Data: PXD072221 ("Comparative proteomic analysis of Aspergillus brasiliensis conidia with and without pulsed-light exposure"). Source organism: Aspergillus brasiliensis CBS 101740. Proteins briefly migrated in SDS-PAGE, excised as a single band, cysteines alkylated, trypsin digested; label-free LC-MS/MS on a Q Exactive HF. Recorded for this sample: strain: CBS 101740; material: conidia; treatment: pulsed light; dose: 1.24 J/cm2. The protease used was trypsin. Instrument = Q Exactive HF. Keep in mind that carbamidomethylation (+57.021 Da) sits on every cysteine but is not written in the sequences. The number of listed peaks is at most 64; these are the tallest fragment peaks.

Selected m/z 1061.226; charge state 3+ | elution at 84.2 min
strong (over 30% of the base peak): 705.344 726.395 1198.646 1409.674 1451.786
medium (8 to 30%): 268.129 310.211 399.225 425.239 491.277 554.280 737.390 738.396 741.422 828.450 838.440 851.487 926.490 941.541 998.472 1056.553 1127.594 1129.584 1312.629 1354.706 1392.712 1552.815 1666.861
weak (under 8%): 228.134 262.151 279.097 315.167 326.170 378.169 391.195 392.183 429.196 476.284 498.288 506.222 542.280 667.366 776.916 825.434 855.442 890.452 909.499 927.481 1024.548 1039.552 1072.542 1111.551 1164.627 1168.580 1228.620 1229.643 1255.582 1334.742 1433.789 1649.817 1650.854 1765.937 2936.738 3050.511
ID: TSPLVDELALYDVVNTPGVAADLSHISSVAK
Certainty: very high
Elemental formula: C141H229N35O48
Calculated monoisotopic mass: 3180.6554 Da
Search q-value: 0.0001
From protein: malate dehydrogenase (ASPBRDRAFT_67945, A0A1L9UC22)
Position in protein: 23-53
Measured neutral mass: 3180.656 Da
Order not fixed by the main ion series: T1-L4, D6-L8, Y11-V13, G18-V19, H25-I26, S27-K31
Interpreted peaks: internal GVA = 228.134 | b3-H2O+ = 268.129 | internal YD = 279.097 | internal PLV = 310.211 | internal VNT = 315.167 | internal LYD = 392.183 | b4+ = 399.225 | internal PLVD = 425.239 | internal DELA = 429.196 | y5+ = 491.277 | b5+ = 498.288 | internal PLVDE = 554.280 | internal PLVDEL = 667.366 | y15++ = 726.395 | y7+ = 741.422 | y16++ = 776.916 | y17-NH3++ = 825.434 | y8+ = 828.450 | b8+ = 855.442 | b9+ = 926.490 | y9+ = 941.541 | b10+ = 1039.552 | y10+ = 1056.553 | y11+ = 1127.594 | y12+ = 1198.646 | y14+ = 1354.706 | y15-H2O+ = 1433.789 | y15+ = 1451.786 | y16+ = 1552.815 | y17-NH3+ = 1649.817 | y17+ = 1666.861 | y18+ = 1765.937